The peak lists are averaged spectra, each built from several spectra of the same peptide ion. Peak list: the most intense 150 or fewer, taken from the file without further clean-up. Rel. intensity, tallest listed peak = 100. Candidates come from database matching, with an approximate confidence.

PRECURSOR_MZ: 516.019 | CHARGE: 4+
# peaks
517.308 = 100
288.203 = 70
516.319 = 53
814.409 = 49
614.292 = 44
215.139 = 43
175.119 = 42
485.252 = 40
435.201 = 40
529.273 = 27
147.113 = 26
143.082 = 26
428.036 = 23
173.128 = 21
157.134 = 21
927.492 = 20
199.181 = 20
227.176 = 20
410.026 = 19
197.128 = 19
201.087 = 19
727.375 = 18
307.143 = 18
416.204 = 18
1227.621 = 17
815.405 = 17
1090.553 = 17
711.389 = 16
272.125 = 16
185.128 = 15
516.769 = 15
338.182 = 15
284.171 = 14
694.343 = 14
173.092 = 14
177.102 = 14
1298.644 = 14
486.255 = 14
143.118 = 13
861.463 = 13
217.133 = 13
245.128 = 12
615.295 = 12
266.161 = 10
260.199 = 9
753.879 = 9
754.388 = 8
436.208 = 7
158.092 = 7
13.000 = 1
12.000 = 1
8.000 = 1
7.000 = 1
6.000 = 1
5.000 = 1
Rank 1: AAEIAVAHAHYLSIEFYR (confidence 99%)
Elemental formula: C96H141N25O26
Bond coverage: 13 of 17
Protein match: Diguanylate cyclase DosC (dosC, P0AA89)
Taxon: Escherichia coli
Residues whose order the peaks leave open: I4-V6, A7-H8
Fragment annotation:
175.119 → y1
338.182 → y2
485.252 → y3
614.292 → y4
727.375 → y5
814.409 → y6
927.492 → y7
1090.553 → y8
1227.621 → y9
1298.644 → y10
753.879 → y12^2
143.082 → b2
272.125 → b3
158.092 → y1-NH3
486.255 → y3 iso1
615.295 → y4 iso1
754.388 → y12^2 iso1
815.405 → y6 iso1

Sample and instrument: Organism: Escherichia coli. Peptides were fragmented with HCD.